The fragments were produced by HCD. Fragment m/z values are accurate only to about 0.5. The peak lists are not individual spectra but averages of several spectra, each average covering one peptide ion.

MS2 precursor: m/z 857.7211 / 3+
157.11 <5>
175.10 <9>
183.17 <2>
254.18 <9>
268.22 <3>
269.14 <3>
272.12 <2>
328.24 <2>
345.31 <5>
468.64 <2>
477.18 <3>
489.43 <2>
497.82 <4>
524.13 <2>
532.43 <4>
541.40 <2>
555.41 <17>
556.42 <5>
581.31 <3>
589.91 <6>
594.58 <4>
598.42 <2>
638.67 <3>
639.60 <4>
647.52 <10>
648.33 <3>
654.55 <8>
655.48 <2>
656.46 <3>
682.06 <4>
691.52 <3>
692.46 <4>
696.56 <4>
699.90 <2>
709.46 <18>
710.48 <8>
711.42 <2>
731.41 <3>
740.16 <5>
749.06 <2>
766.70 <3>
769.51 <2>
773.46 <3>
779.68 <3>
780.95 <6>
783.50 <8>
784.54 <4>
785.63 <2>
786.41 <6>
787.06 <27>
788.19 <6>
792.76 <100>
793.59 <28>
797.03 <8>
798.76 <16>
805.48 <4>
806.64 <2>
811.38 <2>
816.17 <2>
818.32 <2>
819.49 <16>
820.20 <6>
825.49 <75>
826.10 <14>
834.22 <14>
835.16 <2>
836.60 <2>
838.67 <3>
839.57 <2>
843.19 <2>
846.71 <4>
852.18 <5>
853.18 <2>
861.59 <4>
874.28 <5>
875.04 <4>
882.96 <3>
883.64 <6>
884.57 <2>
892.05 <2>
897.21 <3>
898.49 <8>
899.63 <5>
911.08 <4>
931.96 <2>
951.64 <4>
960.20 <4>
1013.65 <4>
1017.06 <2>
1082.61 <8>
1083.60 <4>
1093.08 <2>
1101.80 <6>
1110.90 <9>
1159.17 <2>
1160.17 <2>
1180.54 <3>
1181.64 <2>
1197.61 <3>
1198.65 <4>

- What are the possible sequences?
  RPLVKDERS(ph)DDS(ph)DDEVPIGLR
Posterior probability: 99%
Competing matches: -

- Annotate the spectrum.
  157.11 = y1-H2O; 175.10 = y1; 254.18 = b2; 345.31 = y3; 532.43 = b9-H3PO4^2; 555.41 = y5; 556.42 = y5 isotope; 589.91 = b10-H3PO4^2; 647.52 = b11-H3PO4^2; 692.46 = b6-NH3; 709.46 = b6; 710.48 = b6 isotope; 783.50 = y7; 784.54 = y7 isotope; 825.49 = prec-H3PO4^3; 898.49 = y8; 899.63 = y8 isotope; 931.96 = y15^2; 1082.61 = y10-H3PO4; 1083.60 = y10-H3PO4 isotope; 1110.90 = y19-H3PO4^2; 1180.54 = y10; 1181.64 = y10 isotope; 1197.61 = y11-H3PO4

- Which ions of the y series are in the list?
  y1, y3, y5, y7, y8, y10 and y15.

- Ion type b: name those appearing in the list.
  b2 and b6.

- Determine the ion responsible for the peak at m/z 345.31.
  The ion y3 accounts for m/z 345.31: the last 3 residues (GLR), charge 1+.